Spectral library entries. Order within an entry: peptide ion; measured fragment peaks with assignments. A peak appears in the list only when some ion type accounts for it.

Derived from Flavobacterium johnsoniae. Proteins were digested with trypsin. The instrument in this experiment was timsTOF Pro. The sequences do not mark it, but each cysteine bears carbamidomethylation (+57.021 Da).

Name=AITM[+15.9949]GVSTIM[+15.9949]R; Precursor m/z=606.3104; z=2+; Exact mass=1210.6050
Peak: 286.172 / 4 "b3+", Peak: 371.241 / 4 "y3-CH4SO+", Peak: 505.745 / 4 "y9-NH3++"
Peak: 559.320 / 8 "y5-CH4SO+", Peak: 561.309 / 6 "a6+", Peak: 571.291 / 8 "b6-H2O+"
Peak: 589.297 / 16 "b6+", Peak: 623.321 / 12 "y5+", Peak: 715.408 / 8 "y7-CH4SO+"
Peak: 722.391 / 7 "y6+", Peak: 779.402 / 42 "y7+", Peak: 926.447 / 33 "y8+"
Peak: 1027.490 / 100 "y9+", Peak: 1211.617 / 34 "p+"
Match probability: 0.99

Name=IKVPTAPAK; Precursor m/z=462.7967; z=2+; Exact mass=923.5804
Peak: 242.187 / 3 "b2+", Peak: 315.204 / 13 "y3+", Peak: 341.252 / 15 "b3+"
Peak: 369.214 / 3 "y4-NH3+", Peak: 386.240 / 8 "y4+", Peak: 487.288 / 5 "y5+"
Peak: 566.328 / 9 "y6-H2O+", Peak: 584.340 / 100 "y6+", Peak: 665.400 / 3 "y7-H2O+"
Peak: 683.411 / 47 "y7+", Peak: 778.476 / 2 "b8+", Peak: 811.497 / 9 "y8+"
Match probability: 0.99

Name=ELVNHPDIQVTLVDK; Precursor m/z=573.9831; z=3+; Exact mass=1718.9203
Peak: 215.137 / 18 "a2+", Peak: 262.138 / 14 "y2+", Peak: 361.206 / 30 "y3+"
Peak: 474.284 / 27 "y4+", Peak: 564.313 / 22 "y10++", Peak: 624.346 / 11 "y11-NH3++"
Peak: 632.849 / 9 "y11++", Peak: 674.410 / 100 "y6+", Peak: 739.405 / 47 "y13++"
Peak: 784.446 / 33 "y7-H2O+", Peak: 787.381 / 77 "b7-H2O+", Peak: 802.461 / 35 "y7+"
Peak: 805.386 / 10 "b7+", Peak: 900.460 / 51 "b8-H2O+", Peak: 915.556 / 10 "y8+"
Peak: 1028.516 / 87 "b9-H2O+", Peak: 1127.625 / 69 "y10+", Peak: 1361.721 / 40 "y12-NH3+"
Peak: 1378.732 / 65 "y12+", Peak: 1460.792 / 39 "y13-NH3+"
Match probability: 0.99